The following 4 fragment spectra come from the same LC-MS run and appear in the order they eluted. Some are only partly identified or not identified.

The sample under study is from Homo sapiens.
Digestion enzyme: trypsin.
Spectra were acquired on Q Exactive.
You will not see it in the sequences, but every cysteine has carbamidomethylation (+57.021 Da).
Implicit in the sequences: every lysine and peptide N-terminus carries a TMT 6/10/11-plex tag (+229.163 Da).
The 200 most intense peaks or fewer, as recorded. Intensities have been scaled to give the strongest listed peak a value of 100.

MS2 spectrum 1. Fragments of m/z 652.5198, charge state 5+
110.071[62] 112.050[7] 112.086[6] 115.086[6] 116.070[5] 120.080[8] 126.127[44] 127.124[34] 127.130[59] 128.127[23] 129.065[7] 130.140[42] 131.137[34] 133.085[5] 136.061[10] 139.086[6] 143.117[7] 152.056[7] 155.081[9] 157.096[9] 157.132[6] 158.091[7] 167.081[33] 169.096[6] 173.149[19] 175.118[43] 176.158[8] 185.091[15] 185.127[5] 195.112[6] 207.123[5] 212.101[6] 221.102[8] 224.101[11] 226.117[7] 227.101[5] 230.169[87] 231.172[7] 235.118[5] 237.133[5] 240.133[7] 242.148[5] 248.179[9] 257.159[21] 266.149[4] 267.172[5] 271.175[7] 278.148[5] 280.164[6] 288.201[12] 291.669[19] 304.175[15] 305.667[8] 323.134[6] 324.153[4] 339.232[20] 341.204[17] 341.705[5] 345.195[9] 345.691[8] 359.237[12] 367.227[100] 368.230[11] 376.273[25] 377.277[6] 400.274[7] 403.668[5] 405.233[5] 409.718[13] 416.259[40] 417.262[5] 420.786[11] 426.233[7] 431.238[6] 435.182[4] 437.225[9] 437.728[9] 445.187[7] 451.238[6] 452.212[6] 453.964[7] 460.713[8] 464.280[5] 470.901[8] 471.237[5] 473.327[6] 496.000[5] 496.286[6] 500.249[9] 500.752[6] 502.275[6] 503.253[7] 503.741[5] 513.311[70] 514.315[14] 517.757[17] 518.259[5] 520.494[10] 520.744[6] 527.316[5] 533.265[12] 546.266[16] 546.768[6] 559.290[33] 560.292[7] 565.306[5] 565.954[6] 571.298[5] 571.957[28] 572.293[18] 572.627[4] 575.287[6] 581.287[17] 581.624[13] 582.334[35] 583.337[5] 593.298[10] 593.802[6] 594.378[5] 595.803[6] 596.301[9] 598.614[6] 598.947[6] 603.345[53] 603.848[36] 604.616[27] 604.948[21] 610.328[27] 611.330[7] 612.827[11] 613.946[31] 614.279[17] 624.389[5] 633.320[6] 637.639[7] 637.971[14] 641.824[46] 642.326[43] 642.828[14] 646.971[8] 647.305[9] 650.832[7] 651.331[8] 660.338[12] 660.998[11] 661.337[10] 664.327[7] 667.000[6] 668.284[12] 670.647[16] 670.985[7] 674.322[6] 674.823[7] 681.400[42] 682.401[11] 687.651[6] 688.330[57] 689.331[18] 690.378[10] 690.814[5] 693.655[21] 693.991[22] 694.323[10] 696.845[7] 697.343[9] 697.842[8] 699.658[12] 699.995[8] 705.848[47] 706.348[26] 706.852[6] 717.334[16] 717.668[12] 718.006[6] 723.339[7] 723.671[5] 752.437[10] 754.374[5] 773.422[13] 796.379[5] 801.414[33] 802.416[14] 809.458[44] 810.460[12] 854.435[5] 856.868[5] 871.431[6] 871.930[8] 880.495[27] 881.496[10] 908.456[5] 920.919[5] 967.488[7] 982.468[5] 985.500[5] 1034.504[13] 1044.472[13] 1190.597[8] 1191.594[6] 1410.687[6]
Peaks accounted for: y1 +R = 175.12 | y2 +L = 288.20 | y3 +A = 359.24 | y4 +G = 416.26 | y5 +P = 513.31 | y5^2+ = 257.16 | b1 +H = 367.23 | b2 +P = 464.28 | b4 +PE = 690.38 | b4^2+ = 345.69 | b5^2+ +Q = 409.72 | y1-NH3 = 158.09 | y2-NH3 = 271.18 | y5-NH3 = 496.29 | y6-H3PO4 = 582.33 | y6-H3PO4^2+ = 291.67 | y7-H3PO4 = 681.40 | y7-H3PO4^2+ = 341.20 | y8-H3PO4 = 752.44 | y9-H3PO4 = 809.46 | y9-H3PO4^2+ = 405.23 | y10-H3PO4 = 880.50 | b6-H2O^2+ = 451.24 | a1 = 339.23 | int(PGA) = 226.12 | int(LAG) = 242.15 | int(PPE) = 324.15 | int(PPHV) = 431.24 | int(PPEQ) = 452.21 | int(PPHVA) = 502.28 | immonium H = 110.07 | immonium R-NH3 = 112.09 | cleaved tag = 230.17 | reporter ion = 126.13 | reporter ion = 127.12 | reporter ion = 127.13 | reporter ion = 128.13 | reporter ion = 130.14 | reporter ion = 131.14 | cleaved tag M+1 = 231.17 | y7-H3PO4^2+ M+1 = 341.71 | b1 M+1 = 368.23 | y4 M+1 = 417.26 | y5 M+1 = 514.32 | y6-H3PO4 M+1 = 583.34 | y7-H3PO4 M+1 = 682.40 | y9-H3PO4 M+1 = 810.46 | y10-H3PO4 M+1 = 881.50
Peptide matches:
1. HPPEQTNGVHT(ph)PPHVASALAGAVS(ph)PGALR via the M+1 peak (confidence 0.50)
2. HPPEQTNGVHTPPHVAS(ph)ALAGAVS(ph)PGALR via the M+1 peak (confidence 0.15)
3. HPPEQT(ph)NGVHTPPHVASALAGAVS(ph)PGALR via the M+1 peak (confidence 0.15)
Too few site-determining ions to place the modification firmly.
Measured neutral mass: 3257.563 Da (M+1 peak)

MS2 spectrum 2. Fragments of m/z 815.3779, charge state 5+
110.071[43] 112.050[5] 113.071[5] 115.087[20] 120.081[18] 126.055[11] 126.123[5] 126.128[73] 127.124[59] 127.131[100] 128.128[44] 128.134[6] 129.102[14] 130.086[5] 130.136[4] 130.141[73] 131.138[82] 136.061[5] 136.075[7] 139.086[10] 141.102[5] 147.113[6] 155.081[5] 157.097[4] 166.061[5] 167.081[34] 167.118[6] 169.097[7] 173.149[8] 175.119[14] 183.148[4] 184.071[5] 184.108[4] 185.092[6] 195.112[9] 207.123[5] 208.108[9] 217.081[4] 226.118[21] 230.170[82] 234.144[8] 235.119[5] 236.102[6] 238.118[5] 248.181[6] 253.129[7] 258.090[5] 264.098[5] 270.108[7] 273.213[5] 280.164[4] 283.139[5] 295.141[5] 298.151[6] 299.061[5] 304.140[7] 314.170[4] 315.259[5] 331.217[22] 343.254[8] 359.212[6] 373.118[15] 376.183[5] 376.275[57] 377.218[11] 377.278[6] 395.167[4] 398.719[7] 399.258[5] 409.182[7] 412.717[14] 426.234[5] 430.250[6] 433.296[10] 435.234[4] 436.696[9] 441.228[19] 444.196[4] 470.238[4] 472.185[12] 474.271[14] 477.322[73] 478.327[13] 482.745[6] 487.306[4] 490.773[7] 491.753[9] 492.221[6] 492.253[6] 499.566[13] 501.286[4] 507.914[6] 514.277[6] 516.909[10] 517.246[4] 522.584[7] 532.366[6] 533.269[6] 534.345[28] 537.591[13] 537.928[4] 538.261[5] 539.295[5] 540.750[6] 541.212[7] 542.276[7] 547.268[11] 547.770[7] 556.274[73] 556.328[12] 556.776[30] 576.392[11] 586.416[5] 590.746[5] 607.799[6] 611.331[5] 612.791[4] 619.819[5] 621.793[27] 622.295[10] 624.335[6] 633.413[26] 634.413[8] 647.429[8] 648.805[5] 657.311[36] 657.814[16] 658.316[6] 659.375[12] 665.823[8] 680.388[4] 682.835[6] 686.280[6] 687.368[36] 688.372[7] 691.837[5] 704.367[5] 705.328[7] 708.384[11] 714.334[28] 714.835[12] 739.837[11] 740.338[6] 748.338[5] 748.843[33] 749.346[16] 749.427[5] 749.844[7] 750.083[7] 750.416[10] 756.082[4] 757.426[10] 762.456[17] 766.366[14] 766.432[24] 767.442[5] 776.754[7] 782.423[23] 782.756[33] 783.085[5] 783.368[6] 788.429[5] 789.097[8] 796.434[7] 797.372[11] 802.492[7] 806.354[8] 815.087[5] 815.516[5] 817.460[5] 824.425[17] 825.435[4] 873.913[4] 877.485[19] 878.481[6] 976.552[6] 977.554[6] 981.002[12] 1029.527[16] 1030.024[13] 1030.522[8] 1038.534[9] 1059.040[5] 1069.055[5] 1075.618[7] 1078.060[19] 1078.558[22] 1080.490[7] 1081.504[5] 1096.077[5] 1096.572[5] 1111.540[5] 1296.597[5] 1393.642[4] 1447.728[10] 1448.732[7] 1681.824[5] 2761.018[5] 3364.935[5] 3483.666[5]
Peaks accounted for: y1 +K = 376.28 | y2 +T = 477.32 | y3 +V = 576.39 | y4 +G = 633.41 | y5 +E = 762.46 | y6 +D = 877.49 | y7 +V = 976.55 | y8 +V = 1075.62 | y11 +PCD = 1447.73 | b1 +T = 331.22 | b3 +PQ = 556.33 | b4 +M = 687.37 | b5 +H = 824.43 | b5^2+ = 412.72 | b6^2+ +G = 441.23 | b7^2+ +T = 491.75 | b8 +E = 1111.54 | b8^2+ = 556.27 | b9^2+ +M = 621.79 | b10^2+ +A = 657.31 | b11^2+ +N = 714.33 | y16-H3PO4^2+ = 981.00 | y17-H3PO4^2+ = 1029.53 | y18-H3PO4^2+ = 1078.06 | b7-H2O^2+ = 482.75 | b8-H2O^2+ = 547.27 | b9-H2O^2+ = 612.79 | b10-NH3 = 1296.60 | b10-NH3^2+ = 648.81 | b11-H2O^2+ = 705.33 | b12-H3PO4^2+ = 748.84 | b13-H3PO4^2+ = 797.37 | a4 = 659.38 | a5 = 796.43 | int(GV-CO) = 129.10 | int(GV) = 157.10 | int(PP-CO) = 167.12 | int(PP) = 195.11 | int(PH-CO) = 207.12 | int(PQ) = 226.12 | int(PH) = 235.12 | int(PC) = 258.09 | int(DVV) = 314.17 | int(PCD) = 373.12 | int(PCDV) = 472.19 | int(PCDVVD) = 686.28 | immonium H = 110.07 | cleaved tag = 230.17 | reporter ion = 126.12 | reporter ion = 126.13 | reporter ion = 127.12 | reporter ion = 127.13 | reporter ion = 128.13 | reporter ion = 128.13 | reporter ion = 130.14 | reporter ion = 130.14 | reporter ion = 131.14 | y1 M+1 = 377.28 | y2 M+1 = 478.33 | b7^2+ M+1 = 492.25 | b8-H2O^2+ M+1 = 547.77 | b8^2+ M+1 = 556.78 | b9^2+ M+1 = 622.30 | y4 M+1 = 634.41 | b10^2+ M+1 = 657.81 | b10^2+ M+2 = 658.32 | b4 M+1 = 688.37 | b11^2+ M+1 = 714.84 | b12-H3PO4^2+ M+1 = 749.35 | b12-H3PO4^2+ M+2 = 749.84 | b5 M+1 = 825.44 | y6 M+1 = 878.48 | y7 M+1 = 977.55 | y17-H3PO4^2+ M+1 = 1030.02 | y17-H3PO4^2+ M+2 = 1030.52 | y18-H3PO4^2+ M+1 = 1078.56 | y11 M+1 = 1448.73
Peptide matches:
1. TPQMHGTEMANS(ph)PQPPPLS(ph)PHPCDVVDEGVTK via the M+1 peak (confidence 0.95)
Explained intensity: 63%
Source protein: Mediator of RNA polymerase II transcription subunit 13 (MED13, Q9UHV7)
Protein positions: 519-550
Measured neutral mass: 4071.853 Da (M+1 peak)

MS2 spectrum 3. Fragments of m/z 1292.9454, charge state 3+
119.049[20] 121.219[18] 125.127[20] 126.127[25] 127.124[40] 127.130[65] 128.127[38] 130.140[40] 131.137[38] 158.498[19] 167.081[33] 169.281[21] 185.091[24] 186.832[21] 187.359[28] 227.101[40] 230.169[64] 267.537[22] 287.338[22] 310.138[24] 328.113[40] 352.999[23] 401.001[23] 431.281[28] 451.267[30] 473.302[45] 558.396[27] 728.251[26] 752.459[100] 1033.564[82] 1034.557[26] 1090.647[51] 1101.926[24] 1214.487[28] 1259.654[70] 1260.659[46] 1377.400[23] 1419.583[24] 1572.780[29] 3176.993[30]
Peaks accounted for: y3 +IYR = 451.27 | y9 = 1033.56 | y11 +PE = 1259.65 | y14 +PSE = 1572.78 | b2 +SR = 473.30 | b5-H3PO4 = 752.46 | b8-H3PO4 = 1090.65 | a3 = 558.40 | int(PS-H2O) = 167.08 | int(PS) = 185.09 | int(PE) = 227.10 | int(PDD) = 328.11 | cleaved tag = 230.17 | reporter ion = 126.13 | reporter ion = 127.12 | reporter ion = 127.13 | reporter ion = 128.13 | reporter ion = 130.14 | reporter ion = 131.14 | y11 M+1 = 1260.66
Peptide matches:
1. SRIPS(ph)PLQPEM(ox)QGTPDDEPSEPEPSPSTLIYR via the M+1 peak (confidence 0.55)
Measured neutral mass: 3875.814 Da (M+1 peak)

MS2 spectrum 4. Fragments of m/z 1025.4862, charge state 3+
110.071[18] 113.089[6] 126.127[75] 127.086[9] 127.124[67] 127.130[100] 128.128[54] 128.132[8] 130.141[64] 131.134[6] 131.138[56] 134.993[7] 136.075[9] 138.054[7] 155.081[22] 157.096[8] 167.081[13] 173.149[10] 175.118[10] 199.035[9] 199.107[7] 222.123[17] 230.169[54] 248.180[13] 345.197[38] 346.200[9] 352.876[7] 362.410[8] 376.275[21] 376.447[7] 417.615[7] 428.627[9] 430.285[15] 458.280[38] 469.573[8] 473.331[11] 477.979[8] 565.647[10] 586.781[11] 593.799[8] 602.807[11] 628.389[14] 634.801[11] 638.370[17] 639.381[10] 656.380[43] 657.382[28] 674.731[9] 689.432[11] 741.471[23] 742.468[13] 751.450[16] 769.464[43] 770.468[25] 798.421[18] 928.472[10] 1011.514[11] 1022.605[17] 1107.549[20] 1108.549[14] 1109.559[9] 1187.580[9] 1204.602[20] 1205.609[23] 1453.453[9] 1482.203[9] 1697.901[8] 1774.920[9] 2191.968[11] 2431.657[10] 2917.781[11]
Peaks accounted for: y1 +R = 175.12 | y7 = 798.42 | y11^2+ = 634.80 | b1 +D = 345.20 | b2 +L = 458.28 | b4 +PT = 656.38 | b5 +I = 769.46 | b8 +PGV = 1022.61 | y10-CH4SO = 1107.55 | y11-CH4SO = 1204.60 | y11-CH4SO^2+ = 602.81 | b4-H2O = 638.37 | b5-H2O = 751.45 | a2 = 430.29 | a4 = 628.39 | a5 = 741.47 | immonium H = 110.07 | cleaved tag = 230.17 | reporter ion = 126.13 | reporter ion = 127.12 | reporter ion = 127.13 | reporter ion = 128.13 | reporter ion = 128.13 | reporter ion = 130.14 | reporter ion = 131.13 | reporter ion = 131.14 | b1 M+1 = 346.20 | b4 M+1 = 657.38 | a5 M+1 = 742.47 | b5 M+1 = 770.47 | y10-CH4SO M+1 = 1108.55 | y10-CH4SO M+2 = 1109.56 | y11-CH4SO M+1 = 1205.61
Peptide matches:
1. DLPTIPGVTS(ph)PSSDEPPM(ox)EASQSHLR via the M+1 peak (confidence 0.50)
2. DLPTIPGVTSPS(ph)SDEPPM(ox)EASQSHLR via the M+1 peak (confidence 0.10)
3. DLPTIPGVTSPSS(ph)DEPPM(ox)EASQSHLR via the M+1 peak (confidence 0.10)
4. DLPTIPGVT(ph)SPSSDEPPM(ox)EASQSHLR via the M+1 peak (confidence 0.10)
Too few site-determining ions to place the modification firmly.
Source protein: Eukaryotic translation initiation factor 4E-binding protein 1 (EIF4EBP1, Q13541)
Protein positions: 74-99
Measured neutral mass: 3073.437 Da (M+1 peak)